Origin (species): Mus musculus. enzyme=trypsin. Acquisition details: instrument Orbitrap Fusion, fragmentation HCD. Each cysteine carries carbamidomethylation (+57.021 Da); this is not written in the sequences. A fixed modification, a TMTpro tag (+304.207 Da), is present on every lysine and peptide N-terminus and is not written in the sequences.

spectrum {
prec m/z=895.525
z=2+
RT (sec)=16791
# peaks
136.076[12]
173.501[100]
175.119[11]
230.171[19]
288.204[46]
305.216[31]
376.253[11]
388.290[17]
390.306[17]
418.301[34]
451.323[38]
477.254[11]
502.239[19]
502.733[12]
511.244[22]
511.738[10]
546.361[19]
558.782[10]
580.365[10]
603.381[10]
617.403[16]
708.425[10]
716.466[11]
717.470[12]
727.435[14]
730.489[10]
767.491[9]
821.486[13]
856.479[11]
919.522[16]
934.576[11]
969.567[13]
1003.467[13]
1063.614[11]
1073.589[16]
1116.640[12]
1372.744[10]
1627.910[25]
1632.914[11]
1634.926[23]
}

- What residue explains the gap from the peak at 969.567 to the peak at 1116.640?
  The residue matching the gap of 147.073 is phenylalanine (F), residue mass 147.068.

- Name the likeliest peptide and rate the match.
  1. LQQFLEFKE [99%]

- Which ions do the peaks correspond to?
  305.216	intact tag
390.306	a1
418.301	b1
546.361	b2
580.365	y2
727.435	y3
821.486	b4
856.479	y4
934.576	b5
969.567	y5
1063.614	b6
1116.640	y6
1372.744	y8

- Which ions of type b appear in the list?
  b1, b2, b4, b5 and b6.

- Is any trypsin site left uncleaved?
  1 (after K8).